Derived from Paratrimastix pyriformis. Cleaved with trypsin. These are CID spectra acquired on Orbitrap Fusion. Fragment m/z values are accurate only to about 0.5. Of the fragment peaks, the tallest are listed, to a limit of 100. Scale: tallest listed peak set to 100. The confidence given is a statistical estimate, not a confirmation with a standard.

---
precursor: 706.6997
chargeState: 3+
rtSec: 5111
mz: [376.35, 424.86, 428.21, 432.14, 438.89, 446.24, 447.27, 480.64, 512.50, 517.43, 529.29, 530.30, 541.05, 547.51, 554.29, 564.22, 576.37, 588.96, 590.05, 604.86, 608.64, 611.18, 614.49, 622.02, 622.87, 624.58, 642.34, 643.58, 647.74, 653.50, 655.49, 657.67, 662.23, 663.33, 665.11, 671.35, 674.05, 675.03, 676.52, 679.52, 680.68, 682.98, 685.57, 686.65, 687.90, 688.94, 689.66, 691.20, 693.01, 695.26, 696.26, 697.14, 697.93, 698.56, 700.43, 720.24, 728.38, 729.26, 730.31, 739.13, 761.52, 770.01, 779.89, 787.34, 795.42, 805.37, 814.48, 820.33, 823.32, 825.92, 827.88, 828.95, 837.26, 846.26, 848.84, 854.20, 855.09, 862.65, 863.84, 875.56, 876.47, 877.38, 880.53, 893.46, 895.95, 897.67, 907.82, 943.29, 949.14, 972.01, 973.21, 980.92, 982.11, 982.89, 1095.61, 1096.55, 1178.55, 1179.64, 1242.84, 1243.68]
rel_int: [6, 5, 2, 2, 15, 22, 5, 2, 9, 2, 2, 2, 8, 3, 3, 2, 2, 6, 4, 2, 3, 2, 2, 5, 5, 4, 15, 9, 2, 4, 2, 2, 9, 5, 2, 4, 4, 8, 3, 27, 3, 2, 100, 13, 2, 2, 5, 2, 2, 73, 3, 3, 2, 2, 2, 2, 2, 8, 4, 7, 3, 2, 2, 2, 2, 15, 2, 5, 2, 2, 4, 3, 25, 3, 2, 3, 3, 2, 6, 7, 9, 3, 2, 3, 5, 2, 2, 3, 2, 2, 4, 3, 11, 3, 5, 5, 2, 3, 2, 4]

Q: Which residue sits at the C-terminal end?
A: R (arginine).

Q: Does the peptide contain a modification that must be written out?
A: Yes, it has a TMT 6/10/11-plex tag on the N-terminus and oxidation on M7.

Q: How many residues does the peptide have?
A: Residues: 17.

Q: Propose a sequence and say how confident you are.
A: [+229.1629]-LVSLPHM[+15.9949]GYNVTDSPSR [very strong]

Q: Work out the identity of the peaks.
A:
438.89,b6^2
446.24,y4
447.27,y4 iso1
512.50,b7^2
529.29,b3
541.05,b8^2
642.34,b4
662.23,y6
679.52,b10^2
729.26,b11^2
837.26,b13^2
876.47,b6
877.38,b6 iso1
1243.68,b9

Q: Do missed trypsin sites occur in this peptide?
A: Count: 0.

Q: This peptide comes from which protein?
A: Long chain acyl-CoA synthetase 7 (PAPYR_4319, A0ABQ8UPX8), residues 526 to 542.